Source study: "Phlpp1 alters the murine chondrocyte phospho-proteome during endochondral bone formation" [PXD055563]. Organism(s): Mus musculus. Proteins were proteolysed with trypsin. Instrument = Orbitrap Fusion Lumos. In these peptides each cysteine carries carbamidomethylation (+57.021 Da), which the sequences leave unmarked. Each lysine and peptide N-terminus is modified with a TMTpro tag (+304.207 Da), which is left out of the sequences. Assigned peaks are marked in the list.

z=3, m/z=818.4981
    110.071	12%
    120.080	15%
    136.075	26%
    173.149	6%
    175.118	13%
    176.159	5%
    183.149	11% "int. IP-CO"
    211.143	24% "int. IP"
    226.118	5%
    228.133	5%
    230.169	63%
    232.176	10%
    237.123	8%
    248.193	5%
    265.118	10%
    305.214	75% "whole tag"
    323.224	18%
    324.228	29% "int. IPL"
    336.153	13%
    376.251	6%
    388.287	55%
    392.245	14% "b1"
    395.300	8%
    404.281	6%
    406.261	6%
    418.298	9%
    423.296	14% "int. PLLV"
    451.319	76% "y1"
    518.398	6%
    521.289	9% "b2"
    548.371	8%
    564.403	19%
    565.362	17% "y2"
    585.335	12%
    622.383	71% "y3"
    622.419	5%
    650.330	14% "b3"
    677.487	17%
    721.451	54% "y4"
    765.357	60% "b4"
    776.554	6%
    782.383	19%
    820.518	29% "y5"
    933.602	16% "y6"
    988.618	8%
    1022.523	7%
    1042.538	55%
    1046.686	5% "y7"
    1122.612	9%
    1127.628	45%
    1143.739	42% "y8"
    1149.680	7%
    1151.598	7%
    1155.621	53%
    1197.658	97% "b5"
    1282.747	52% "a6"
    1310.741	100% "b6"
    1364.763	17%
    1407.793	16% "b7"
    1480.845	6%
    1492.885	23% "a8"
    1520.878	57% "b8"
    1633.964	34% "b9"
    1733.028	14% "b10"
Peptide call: SEEDKIPLLVVGNK, firm
PTMs: only the fixed ones; Molecular formula: C92[13C]21H192N20[15N]6O32; Calculated mass: 2452.4723 Da; Mass error: +0.1 ppm; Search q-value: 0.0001; Species: Mus musculus; Neutral mass: 2452.472 Da; Order not shown by the fragments: none